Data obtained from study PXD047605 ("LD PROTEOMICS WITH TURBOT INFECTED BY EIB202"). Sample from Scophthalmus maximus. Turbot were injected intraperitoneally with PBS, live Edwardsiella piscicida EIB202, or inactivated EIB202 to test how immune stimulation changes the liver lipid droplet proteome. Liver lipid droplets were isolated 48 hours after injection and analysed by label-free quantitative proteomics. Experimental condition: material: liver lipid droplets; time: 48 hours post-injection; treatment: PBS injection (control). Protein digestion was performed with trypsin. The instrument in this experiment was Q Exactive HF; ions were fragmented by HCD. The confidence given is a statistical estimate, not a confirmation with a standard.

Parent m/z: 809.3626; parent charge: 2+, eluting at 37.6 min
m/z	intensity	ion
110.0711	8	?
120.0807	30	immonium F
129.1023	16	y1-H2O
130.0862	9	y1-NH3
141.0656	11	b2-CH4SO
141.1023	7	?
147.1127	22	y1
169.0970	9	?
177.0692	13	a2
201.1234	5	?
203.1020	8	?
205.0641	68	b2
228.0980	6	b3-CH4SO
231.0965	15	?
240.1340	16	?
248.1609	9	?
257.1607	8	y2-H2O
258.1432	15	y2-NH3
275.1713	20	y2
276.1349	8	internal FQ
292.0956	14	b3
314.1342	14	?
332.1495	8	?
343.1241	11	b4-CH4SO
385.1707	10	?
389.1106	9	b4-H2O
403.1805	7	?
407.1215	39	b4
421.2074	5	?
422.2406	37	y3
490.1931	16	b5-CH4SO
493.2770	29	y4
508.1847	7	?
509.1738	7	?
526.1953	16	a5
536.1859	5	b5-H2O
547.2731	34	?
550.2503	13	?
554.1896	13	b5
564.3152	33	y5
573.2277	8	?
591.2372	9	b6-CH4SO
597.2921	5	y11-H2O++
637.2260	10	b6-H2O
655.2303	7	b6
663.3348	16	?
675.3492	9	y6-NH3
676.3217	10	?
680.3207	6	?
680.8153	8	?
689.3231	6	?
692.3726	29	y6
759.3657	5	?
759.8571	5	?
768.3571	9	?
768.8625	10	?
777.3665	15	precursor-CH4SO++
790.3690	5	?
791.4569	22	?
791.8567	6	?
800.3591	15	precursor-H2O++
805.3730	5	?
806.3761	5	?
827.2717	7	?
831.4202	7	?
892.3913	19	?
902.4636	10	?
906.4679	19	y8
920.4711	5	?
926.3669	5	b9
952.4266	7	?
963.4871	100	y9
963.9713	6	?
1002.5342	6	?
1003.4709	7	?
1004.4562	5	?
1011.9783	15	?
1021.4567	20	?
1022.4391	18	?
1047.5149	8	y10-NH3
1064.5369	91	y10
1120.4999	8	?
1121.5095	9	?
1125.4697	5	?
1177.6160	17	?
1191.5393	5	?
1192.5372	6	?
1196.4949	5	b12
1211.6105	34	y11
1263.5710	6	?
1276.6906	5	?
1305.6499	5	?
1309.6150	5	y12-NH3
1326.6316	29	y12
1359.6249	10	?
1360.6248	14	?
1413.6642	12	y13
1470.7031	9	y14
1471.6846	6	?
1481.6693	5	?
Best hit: M(ox)GSDFTGDVQAAFQK (confidence 99%)
Mods: oxidation on M1
Chemical formula: C69H104N18O25S
Explained intensity: 62%
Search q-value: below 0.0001
Neutral mass: 1616.711 Da
Order not shown by the fragments: D8-V9
Looks chimeric with: TETAPPPEELPAAVESEEPSDTK [z=3] - b2 231.10, y2 248.16, b4 403.18, y5 547.27, y8 892.39, b9 952.43, y10 1120.50, y11 1191.54, y13 1359.62